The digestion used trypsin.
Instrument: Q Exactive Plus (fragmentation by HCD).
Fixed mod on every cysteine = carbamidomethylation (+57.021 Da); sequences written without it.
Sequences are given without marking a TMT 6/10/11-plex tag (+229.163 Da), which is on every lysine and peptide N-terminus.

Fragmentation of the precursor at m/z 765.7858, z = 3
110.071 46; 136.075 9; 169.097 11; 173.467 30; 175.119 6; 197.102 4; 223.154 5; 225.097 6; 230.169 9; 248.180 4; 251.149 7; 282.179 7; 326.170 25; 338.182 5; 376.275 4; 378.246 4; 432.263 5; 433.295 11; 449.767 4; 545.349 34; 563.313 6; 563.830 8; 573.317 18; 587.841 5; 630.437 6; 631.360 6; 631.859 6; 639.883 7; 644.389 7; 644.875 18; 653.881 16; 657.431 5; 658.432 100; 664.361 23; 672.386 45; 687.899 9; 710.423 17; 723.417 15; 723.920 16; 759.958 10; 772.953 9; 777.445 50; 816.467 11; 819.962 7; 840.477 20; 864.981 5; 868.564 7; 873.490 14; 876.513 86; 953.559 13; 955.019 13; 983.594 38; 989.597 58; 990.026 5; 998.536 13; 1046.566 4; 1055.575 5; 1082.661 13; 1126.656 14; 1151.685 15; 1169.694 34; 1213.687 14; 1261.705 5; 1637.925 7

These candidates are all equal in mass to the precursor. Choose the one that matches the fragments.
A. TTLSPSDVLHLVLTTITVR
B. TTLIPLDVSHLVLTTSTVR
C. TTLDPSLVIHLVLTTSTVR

B

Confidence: 0.99
Fragment ions:
175.119 → y1
563.313 → y5
664.361 → y6
777.445 → y7
876.513 → y8
989.597 → y9
1126.656 → y10
563.830 → y10^2
1213.687 → y11
1637.925 → y15
432.263 → b2
545.349 → b3
658.432 → b4
868.564 → b6
983.594 → b7
1082.661 → b8
1169.694 → b9
653.881 → b10^2
710.423 → b11^2
759.958 → b12^2
1151.685 → b9-18
644.875 → b10-18^2
630.437 → a4
197.102 → int(SH-28)
223.154 → int(HL-28)
225.097 → int(SH)
251.149 → int(HL)
326.170 → int(PLD)
338.182 → int(SHL)
110.071 → immonium H
230.169 → whole tag